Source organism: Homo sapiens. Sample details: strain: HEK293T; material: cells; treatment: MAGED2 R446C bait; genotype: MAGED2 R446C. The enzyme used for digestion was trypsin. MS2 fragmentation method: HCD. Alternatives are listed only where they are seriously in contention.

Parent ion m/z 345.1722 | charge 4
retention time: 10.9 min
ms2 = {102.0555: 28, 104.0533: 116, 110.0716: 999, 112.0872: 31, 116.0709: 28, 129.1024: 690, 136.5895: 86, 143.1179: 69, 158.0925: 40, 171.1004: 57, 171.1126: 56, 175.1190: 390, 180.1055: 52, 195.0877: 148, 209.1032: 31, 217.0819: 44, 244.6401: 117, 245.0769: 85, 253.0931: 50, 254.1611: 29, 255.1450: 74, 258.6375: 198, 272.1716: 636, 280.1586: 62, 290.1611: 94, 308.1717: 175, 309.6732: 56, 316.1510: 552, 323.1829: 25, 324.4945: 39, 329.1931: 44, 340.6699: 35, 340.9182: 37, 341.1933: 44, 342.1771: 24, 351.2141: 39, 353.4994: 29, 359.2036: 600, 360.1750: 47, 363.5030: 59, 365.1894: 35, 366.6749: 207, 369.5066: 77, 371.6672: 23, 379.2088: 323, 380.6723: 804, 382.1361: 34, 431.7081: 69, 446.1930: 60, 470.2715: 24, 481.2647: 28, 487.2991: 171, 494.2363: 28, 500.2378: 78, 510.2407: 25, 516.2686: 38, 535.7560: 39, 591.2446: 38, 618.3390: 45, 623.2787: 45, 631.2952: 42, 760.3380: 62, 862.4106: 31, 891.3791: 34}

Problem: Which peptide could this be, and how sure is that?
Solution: HGLAHDEMKSPR (99%)

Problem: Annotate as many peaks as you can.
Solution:
  102.0555 Imm-E
  104.0533 Imm-M
  110.0716 Imm-H
  112.0872 Imm-R-NH3
  136.5895 y2++
  143.1179 int. GL-CO
  158.0925 y1-NH3
  171.1004 y3-H2O++
  171.1126 int. GL
  175.1190 y1
  180.1055 y3++
  195.0877 b2
  209.1032 int. AH
  217.0819 int. DE-CO
  245.0769 int. DE
  253.0931 int. HD
  254.1611 y2-H2O
  255.1450 y2-NH3
  258.6375 b5++
  272.1716 y2
  290.1611 b3-H2O
  308.1717 b3
  309.6732 y5++
  316.1510 b6++
  340.6699 parent-H2O++++
  340.9182 parent-NH3++++
  341.1933 y3-H2O
  342.1771 y3-NH3
  351.2141 a4
  359.2036 y3
  365.1894 y6-H2O++
  369.5066 b10+++
  371.6672 b7-H2O++
  379.2088 b4
  380.6723 b7++
  382.1361 int. HDE
  431.7081 y7++
  446.1930 b8++
  470.2715 y4-NH3
  487.2991 y4
  500.2378 y8++
  510.2407 b9++
  516.2686 b5
  535.7560 y9++
  618.3390 y5
  631.2952 b6
  760.3380 b7
  862.4106 y7
  891.3791 b8

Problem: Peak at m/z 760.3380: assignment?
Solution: The annotation at m/z 760.3380 is b7, which stands for the first 7 residues (HGLAHDE), charge 1+.

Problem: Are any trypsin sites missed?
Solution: Yes, 1; the enzyme did not cut after K9.

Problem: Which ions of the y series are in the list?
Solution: y1, y2, y3, y4, y5, y7, y8 and y9.

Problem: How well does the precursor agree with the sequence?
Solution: Referenced to the computed m/z of 345.1728, the error is -1.6 ppm.